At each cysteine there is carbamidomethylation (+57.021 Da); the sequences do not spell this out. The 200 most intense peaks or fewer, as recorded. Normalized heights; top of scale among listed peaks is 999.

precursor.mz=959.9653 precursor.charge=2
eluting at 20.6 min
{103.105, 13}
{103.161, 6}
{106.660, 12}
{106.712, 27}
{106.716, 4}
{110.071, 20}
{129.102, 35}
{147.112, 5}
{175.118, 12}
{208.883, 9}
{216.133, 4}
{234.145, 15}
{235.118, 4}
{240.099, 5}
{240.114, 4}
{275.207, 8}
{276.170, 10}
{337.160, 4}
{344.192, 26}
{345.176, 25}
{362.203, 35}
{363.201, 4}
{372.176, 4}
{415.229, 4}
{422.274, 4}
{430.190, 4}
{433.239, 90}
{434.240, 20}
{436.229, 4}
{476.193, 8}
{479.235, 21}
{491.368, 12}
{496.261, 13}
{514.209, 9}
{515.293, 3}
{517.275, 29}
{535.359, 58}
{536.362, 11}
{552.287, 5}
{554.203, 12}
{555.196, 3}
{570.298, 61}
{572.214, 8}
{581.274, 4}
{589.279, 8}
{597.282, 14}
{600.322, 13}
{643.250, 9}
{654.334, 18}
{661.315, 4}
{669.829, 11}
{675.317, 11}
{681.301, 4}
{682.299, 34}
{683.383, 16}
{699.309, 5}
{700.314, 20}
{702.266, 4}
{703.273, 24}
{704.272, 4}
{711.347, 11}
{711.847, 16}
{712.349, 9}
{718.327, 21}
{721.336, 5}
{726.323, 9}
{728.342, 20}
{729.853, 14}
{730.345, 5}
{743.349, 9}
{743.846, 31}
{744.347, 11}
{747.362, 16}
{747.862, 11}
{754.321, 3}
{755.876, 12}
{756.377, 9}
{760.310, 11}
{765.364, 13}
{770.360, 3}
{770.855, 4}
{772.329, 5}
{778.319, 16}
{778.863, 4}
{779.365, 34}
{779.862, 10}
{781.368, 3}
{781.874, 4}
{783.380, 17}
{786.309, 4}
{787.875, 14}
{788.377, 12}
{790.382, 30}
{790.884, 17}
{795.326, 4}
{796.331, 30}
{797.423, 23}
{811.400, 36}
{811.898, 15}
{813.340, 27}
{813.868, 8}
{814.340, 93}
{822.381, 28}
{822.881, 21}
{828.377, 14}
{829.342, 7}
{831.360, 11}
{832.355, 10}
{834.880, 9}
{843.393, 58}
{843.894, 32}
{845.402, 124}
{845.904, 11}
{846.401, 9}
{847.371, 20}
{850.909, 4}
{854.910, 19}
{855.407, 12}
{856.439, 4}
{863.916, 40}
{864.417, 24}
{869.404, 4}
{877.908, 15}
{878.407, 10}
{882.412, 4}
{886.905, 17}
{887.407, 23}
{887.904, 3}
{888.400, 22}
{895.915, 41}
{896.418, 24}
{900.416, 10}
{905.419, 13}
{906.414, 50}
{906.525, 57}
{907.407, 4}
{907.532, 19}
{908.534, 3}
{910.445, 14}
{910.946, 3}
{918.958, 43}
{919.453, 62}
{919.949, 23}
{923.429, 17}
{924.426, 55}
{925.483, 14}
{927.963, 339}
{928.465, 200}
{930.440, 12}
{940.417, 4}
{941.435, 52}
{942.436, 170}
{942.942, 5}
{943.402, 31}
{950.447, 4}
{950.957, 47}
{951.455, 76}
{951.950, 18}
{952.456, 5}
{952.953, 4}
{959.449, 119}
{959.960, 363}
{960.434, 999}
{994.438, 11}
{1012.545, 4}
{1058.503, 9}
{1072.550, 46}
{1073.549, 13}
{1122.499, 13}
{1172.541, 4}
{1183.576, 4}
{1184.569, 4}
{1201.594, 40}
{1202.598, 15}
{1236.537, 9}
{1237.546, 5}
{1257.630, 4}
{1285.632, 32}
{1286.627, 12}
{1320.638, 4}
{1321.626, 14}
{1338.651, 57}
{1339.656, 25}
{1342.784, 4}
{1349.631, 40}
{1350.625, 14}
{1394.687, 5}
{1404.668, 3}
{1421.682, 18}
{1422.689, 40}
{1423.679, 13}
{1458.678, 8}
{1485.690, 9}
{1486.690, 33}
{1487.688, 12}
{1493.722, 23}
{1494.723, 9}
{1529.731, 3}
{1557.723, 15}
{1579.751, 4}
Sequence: KFSAM(+15.99)HEFQNLHAQSK
Confidence: near certain
Next best: -
Calculated monoisotopic mass: 1917.9156 Da; Precursor mass error: +0.3 ppm; Bond coverage: 15 of 15; Protein: Glycogen [starch] synthase, muscle (GYS1, P13807)
Labelled peaks:
| m/z | ion |
|---|---|
| 110.071 | imm. H |
| 129.102 | y1-H2O |
| 147.112 | y1 |
| 216.133 | y2-H2O |
| 234.145 | y2 |
| 276.170 | b2 |
| 337.160 | internal HAQ |
| 344.192 | y3-H2O |
| 345.176 | y3-NH3 |
| 362.203 | y3 |
| 363.201 | b3 |
| 415.229 | y4-H2O |
| 433.239 | y4 |
| 434.240 | y4 isotope |
| 436.229 | internal NLHA |
| 517.275 | b5-CH4SO |
| 552.287 | y5-H2O |
| 570.298 | y5 |
| 581.274 | b5 |
| 654.334 | b6-CH4SO |
| 661.315 | y11-NH3++ |
| 669.829 | y11++ |
| 675.317 | b11++ |
| 683.383 | y6 |
| 711.347 | y12-CH4SO++ |
| 711.847 | y12-CH4SO++ isotope |
| 712.349 | y12-CH4SO++ 2nd isotope |
| 718.327 | b6 |
| 743.349 | y12++ |
| 743.846 | b12++ |
| 744.347 | b12++ isotope |
| 770.360 | b13-H2O++ |
| 770.855 | b13-NH3++ |
| 778.863 | y13++ |
| 779.365 | b13++ |
| 779.862 | b13++ isotope |
| 783.380 | b7-CH4SO |
| 790.382 | y14-CH4SO++ |
| 790.884 | y14-CH4SO++ isotope |
| 797.423 | y7 |
| 813.868 | y14-NH3++ |
| 822.381 | y14++ |
| 822.881 | y14++ isotope |
| 834.880 | b14-NH3++ |
| 843.393 | b14++ |
| 843.894 | b14++ isotope |
| 847.371 | b7 |
| 863.916 | y15-CH4SO++ |
| 864.417 | y15-CH4SO++ isotope |
| 877.908 | b15-H2O++ |
| 878.407 | b15-H2O++ isotope |
| 886.905 | b15++ |
| 887.407 | y15-NH3++ |
| 887.904 | y15-NH3++ isotope |
| 895.915 | y15++ |
| 896.418 | y15++ isotope |
| 925.483 | y8 |
| 927.963 | parent-CH4SO++ |
| 928.465 | parent-CH4SO++ isotope |
| 930.440 | b8-CH4SO |
| 950.957 | parent-H2O++ |
| 951.455 | parent-NH3++ |
| 951.950 | parent-NH3++ isotope |
| 952.456 | parent-NH3++ 2nd isotope |
| 952.953 | parent-NH3++ 3rd isotope |
| 959.960 | parent++ |
| 994.438 | b8 |
| 1058.503 | b9-CH4SO |
| 1072.550 | y9 |
| 1073.549 | y9 isotope |
| 1122.499 | b9 |
| 1172.541 | b10-CH4SO |
| 1183.576 | y10-H2O |
| 1184.569 | y10-NH3 |
| 1201.594 | y10 |
| 1202.598 | y10 isotope |
| 1236.537 | b10 |
| 1237.546 | b10 isotope |
| 1285.632 | b11-CH4SO |
| 1286.627 | b11-CH4SO isotope |
| 1320.638 | y11-H2O |
| 1321.626 | y11-NH3 |
| 1338.651 | y11 |
| 1339.656 | y11 isotope |
| 1349.631 | b11 |
| 1350.625 | b11 isotope |
| 1421.682 | y12-CH4SO |
| 1422.689 | b12-CH4SO |
| 1485.690 | y12 |
| 1486.690 | b12 |
| 1487.688 | b12 isotope |
| 1493.722 | b13-CH4SO |
| 1494.723 | b13-CH4SO isotope |
| 1529.731 | a13 |
| 1557.723 | b13 |
| 1579.751 | y14-CH4SO |

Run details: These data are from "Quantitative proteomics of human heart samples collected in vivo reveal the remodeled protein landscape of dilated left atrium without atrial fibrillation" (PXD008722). Organism(s): Homo sapiens. Sample conditions: material: right atrium biopsy; clinical group: mitral valve regurgitation; fraction: 2. enzyme=trypsin. Mass spectrometer Q Exactive, fragmentation HCD.